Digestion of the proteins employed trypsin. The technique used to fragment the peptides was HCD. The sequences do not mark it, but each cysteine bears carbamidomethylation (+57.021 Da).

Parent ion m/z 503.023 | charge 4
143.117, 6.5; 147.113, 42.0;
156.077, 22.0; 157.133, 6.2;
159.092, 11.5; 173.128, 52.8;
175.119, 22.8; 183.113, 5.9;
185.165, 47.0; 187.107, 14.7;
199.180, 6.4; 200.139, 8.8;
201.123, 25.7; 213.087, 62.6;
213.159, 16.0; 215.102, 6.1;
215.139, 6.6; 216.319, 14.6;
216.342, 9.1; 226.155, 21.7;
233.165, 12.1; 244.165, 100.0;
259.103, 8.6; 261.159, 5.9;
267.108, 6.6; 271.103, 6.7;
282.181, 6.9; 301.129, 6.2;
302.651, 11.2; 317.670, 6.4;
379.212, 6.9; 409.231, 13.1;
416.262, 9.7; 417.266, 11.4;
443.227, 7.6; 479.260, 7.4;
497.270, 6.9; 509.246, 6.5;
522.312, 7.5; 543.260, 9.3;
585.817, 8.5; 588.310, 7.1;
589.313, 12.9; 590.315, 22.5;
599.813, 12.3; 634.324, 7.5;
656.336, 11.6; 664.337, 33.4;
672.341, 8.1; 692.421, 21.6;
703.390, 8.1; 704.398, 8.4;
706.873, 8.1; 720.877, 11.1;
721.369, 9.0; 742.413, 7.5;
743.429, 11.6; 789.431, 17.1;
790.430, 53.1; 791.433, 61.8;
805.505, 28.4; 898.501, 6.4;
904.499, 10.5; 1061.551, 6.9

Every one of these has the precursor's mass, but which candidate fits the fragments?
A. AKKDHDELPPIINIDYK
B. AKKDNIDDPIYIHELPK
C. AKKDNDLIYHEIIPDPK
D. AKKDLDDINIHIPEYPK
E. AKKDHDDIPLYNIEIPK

Selected: C, AKKDNDLIYHEIIPDPK. Match counts for b and y ions: 2 for A, 4 for B, 11 for C, 4 for D and 4 for E.

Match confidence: very high, 99%
Peak identities:
y2 244.165
y1 147.113
b11 2+ 664.337
y2-H2O 226.155
b15 3+ 589.313
b10 2+ 599.813
b12 2+ 720.877
internal IYHE 543.260
b2 200.139
b6 672.341
b11 3+ 443.227
b9 1061.551
b8 898.501
b2-NH3 183.113